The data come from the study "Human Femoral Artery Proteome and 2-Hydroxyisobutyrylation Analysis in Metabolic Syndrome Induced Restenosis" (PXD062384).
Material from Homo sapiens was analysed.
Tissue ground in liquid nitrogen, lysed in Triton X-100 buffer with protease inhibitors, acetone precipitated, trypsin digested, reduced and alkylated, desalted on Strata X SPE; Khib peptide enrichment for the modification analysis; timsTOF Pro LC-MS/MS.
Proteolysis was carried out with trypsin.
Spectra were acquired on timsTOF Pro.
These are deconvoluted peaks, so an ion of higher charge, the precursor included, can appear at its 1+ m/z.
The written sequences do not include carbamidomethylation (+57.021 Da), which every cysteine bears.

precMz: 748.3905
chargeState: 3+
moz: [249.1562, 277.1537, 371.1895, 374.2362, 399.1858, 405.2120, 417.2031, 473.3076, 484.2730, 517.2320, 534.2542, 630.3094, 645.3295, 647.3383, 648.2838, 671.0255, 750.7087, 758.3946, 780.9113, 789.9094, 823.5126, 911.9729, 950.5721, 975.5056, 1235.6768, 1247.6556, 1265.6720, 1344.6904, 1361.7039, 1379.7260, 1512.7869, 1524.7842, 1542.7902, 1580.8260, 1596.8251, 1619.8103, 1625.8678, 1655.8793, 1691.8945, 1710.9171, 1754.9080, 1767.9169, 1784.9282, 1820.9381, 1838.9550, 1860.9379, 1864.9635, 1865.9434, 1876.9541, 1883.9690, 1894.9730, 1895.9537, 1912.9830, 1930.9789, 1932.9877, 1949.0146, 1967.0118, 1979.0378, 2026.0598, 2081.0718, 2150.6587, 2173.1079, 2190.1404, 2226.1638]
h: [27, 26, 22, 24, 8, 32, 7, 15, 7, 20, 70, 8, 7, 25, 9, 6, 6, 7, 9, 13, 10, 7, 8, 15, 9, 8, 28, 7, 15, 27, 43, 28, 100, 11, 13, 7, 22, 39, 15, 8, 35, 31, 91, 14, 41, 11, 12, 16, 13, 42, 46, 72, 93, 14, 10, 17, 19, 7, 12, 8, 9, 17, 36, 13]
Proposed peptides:
  YLQEIYNSNNQK[+162.0528]IVNLK (prob. 0.35)
Neutral mass: 2242.150 Da
Fragment annotation: 249.1562: a(2), 277.1537: b(2), 371.1895: int. LQE, 374.2362: y(3), 405.2120: b(3), 473.3076: y(4), 484.2730: int. LQEI, 517.2320: b(4)-NH3, 534.2542: b(4), 630.3094: b(5)-NH3, 647.3383: b(5), 789.9094: y(12)-H2O^2+, 1596.8251: y(12), 1691.8945: y(13)-H2O, 1820.9381: y(14)-H2O, 1838.9550: y(14), 1967.0118: y(15)